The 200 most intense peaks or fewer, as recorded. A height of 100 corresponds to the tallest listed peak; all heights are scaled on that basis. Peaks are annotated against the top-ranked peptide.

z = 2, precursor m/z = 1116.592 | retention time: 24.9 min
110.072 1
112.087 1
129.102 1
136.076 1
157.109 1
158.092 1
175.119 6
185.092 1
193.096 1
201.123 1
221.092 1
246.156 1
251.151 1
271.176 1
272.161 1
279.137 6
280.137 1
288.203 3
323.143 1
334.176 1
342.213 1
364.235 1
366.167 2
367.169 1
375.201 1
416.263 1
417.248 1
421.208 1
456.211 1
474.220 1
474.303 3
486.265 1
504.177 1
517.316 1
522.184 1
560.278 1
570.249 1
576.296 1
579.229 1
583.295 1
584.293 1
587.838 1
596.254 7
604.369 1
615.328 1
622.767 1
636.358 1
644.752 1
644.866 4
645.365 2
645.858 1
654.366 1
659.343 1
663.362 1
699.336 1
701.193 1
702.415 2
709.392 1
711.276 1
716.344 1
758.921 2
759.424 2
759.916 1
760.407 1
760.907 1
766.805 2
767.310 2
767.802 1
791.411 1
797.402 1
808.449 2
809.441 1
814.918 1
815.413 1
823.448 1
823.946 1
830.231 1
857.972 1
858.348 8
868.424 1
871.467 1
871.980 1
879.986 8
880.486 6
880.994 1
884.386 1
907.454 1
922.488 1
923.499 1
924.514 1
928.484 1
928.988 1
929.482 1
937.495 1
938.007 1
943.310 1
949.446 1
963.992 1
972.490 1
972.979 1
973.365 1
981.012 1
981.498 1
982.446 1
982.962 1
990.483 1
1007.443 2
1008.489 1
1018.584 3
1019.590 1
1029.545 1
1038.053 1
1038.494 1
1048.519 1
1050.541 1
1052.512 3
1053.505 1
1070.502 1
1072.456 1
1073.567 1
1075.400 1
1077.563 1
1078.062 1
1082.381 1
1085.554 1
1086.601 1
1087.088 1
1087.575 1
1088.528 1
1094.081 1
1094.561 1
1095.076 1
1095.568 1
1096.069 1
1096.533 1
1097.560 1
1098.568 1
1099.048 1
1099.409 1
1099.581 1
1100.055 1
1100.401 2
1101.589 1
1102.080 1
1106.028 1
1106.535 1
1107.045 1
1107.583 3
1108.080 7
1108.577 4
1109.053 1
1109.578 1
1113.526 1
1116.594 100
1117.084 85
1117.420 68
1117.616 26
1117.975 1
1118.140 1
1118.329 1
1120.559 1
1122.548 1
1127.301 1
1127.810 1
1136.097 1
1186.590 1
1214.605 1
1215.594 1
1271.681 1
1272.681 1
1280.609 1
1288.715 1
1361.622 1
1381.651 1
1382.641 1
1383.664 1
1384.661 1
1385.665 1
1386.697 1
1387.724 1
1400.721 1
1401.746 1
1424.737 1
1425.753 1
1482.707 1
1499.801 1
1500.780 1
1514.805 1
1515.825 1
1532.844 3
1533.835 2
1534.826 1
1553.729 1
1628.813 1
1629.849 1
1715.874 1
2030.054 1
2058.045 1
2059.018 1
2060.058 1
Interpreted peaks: 175.119 is y(1) | 288.203 is y(2) | 416.263 is y(3) | 517.316 is y(4) | 654.366 is y(5) | 808.449 is y(7) | 1018.584 is y(9) | 587.838 is y(10)²⁺ | 1288.715 is y(11) | 644.866 is y(11)²⁺ | 709.392 is y(12)²⁺ | 758.921 is y(13)²⁺ | 823.448 is y(14)²⁺ | 879.986 is y(15)²⁺ | 937.495 is y(16)²⁺ | 981.012 is y(17)²⁺ | 272.161 is b(3) | 474.220 is b(5) | 716.344 is b(7) | 815.413 is b(8) | 1214.605 is b(11) | 1424.737 is b(13) | 1715.874 is b(16) | 972.979 is b(18)²⁺ | 2058.045 is b(19) | 1029.545 is b(19)²⁺ | 157.109 is y(1)-H2O | 158.092 is y(1)-NH3 | 271.176 is y(2)-NH3 | 636.358 is y(5)-H2O | 791.411 is y(7)-NH3 | 1271.681 is y(11)-NH3 | 1400.721 is y(12)-NH3 | 1499.801 is y(13)-NH3 | 814.918 is y(14)-NH3²⁺ | 871.467 is y(15)-NH3²⁺ | 928.484 is y(16)-H2O²⁺ | 928.988 is y(16)-NH3²⁺ | 972.490 is y(17)-NH3²⁺ | 456.211 is b(5)-H2O | 797.402 is b(8)-H2O | 963.992 is b(18)-H2O²⁺ | 1107.583 is prec-H2O²⁺ | 1108.080 is prec-NH3²⁺ | 1116.594 is prec²⁺ | 201.123 is internal IS | 110.072 is Imm-H | 112.087 is Imm-R-NH3 | 645.365 is y(11)²⁺ M+1 | 759.424 is y(13)²⁺ M+1 | 823.946 is y(14)²⁺ M+1 | 880.486 is y(15)²⁺ M+1 | 880.994 is y(15)²⁺ M+2 | 929.482 is y(16)-NH3²⁺ M+1 | 1019.590 is y(9) M+1 | 1108.577 is prec-NH3²⁺ M+1 | 1272.681 is y(11)-NH3 M+1 | 1425.753 is b(13) M+1
Ranking:
1. SAISDIEVENRPLPGHTQLR | almost certain, 99%
Modified residues: none | Formula: C95H158N30O32 | Calculated monoisotopic mass: 2231.1658 Da | Matched intensity: 38% | Bond coverage: 15 of 19 | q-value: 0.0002 | Organism: Homo sapiens | Observed mass: 2231.169 Da | Order not shown by the fragments: S1-I3, P12-L13, P14-G15

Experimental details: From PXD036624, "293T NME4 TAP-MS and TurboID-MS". Organism(s): Homo sapiens. Sample conditions: strain: HEK293T; material: cells; treatment: bait: NME4. The peptides come from proteins digested with trypsin. How were the spectra acquired? On Q Exactive HF, using HCD.